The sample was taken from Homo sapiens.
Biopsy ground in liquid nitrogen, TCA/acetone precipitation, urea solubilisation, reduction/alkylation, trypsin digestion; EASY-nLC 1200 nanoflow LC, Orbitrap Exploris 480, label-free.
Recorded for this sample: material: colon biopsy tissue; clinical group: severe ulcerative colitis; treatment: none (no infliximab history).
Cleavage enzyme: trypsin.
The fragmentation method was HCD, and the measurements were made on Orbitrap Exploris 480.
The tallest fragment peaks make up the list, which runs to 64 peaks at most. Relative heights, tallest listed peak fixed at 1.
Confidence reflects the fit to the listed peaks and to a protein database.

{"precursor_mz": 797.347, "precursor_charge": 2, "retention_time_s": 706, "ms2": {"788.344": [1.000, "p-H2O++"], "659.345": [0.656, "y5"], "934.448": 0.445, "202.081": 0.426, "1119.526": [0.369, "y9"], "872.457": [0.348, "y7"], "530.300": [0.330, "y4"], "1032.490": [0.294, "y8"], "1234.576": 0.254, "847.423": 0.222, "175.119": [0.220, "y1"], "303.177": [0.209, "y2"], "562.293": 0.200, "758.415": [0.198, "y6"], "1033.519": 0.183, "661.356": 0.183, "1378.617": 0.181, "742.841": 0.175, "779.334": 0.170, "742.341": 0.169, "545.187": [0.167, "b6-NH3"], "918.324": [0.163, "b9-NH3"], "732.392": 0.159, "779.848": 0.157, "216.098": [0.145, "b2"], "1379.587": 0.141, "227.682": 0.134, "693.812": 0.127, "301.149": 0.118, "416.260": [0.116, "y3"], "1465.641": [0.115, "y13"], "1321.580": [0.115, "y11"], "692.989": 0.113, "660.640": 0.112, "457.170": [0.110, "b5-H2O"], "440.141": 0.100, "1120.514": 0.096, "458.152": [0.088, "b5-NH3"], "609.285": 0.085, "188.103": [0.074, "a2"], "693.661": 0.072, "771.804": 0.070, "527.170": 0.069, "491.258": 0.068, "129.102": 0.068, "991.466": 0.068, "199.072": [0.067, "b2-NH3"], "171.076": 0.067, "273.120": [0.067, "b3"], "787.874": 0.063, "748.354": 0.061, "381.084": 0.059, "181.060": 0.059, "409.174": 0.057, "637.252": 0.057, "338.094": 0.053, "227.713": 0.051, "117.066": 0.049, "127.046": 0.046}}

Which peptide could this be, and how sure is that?
* QSGSDSC(+57.02)NVENLQR	firm, 99%

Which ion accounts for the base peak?
That peak, m/z 788.344, is p-H2O++: the whole peptide after loss of water.